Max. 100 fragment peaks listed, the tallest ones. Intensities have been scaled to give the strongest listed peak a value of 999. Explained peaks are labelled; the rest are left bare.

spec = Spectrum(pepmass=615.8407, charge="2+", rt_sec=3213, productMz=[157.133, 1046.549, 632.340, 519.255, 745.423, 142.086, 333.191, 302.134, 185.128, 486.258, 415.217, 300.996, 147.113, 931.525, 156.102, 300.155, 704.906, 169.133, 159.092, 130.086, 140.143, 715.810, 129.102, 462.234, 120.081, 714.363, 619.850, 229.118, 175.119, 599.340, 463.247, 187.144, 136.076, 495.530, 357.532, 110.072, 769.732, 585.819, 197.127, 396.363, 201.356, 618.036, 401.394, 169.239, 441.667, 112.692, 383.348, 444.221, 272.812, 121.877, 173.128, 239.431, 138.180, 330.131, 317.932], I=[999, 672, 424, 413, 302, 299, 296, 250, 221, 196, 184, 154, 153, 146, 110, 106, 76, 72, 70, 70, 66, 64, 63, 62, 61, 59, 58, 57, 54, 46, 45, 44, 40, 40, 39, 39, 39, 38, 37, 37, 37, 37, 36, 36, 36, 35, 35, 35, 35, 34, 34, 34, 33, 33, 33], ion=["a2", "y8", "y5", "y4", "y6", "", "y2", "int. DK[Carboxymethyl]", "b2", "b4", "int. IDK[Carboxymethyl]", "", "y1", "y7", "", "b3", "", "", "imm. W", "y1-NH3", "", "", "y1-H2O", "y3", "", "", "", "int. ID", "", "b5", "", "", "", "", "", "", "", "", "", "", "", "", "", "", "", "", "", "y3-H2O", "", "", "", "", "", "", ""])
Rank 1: AIDK[Carboxymethyl]IIGEWK, likely

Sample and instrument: organism=Frankliniella sp. BIOUG14947-G11. Conditions of this sample: material: whole insect; extract: anti-lactyllysine immunoaffinity enrichment. The sample was digested using trypsin. Data were collected with HCD fragmentation on Q Exactive HF.